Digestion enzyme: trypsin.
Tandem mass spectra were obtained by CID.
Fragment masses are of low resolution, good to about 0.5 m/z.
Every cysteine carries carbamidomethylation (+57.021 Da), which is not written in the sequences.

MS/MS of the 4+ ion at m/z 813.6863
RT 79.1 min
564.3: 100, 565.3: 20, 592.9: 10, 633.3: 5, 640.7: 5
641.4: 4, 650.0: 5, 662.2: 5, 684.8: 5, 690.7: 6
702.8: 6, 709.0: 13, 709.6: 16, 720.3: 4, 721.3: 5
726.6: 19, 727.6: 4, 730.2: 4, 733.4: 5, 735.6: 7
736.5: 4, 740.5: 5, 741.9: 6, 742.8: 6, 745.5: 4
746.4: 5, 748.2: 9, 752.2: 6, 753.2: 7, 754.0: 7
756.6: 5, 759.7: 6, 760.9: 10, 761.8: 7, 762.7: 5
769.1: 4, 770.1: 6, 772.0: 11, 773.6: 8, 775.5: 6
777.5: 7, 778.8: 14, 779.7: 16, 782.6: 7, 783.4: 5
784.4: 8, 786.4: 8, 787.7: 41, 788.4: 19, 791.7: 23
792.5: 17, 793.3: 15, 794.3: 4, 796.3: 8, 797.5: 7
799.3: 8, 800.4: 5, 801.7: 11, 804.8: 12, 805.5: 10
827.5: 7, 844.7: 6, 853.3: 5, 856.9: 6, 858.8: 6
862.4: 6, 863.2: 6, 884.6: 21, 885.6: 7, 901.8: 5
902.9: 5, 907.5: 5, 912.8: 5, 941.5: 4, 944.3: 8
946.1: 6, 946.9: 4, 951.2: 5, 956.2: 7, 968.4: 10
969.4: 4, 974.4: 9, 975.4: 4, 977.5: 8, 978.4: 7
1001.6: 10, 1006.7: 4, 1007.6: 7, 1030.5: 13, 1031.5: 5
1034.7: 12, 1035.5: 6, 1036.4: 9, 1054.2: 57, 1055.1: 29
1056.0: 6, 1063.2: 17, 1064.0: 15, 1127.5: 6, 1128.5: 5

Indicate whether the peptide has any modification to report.
No reportable modification.

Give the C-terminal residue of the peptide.
Lysine [K].

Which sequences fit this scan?
1) SAGWKIPIGTLRPYLNWNGPPASLEEAVSK, 0.99

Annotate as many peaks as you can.
564.3	y11++
592.9	y12++
775.5	y7
884.6	b16++
1030.5	y10
1031.5	y10 13C
1034.7	b18++
1054.2	b19-H2O++
1063.2	b19++
1127.5	y11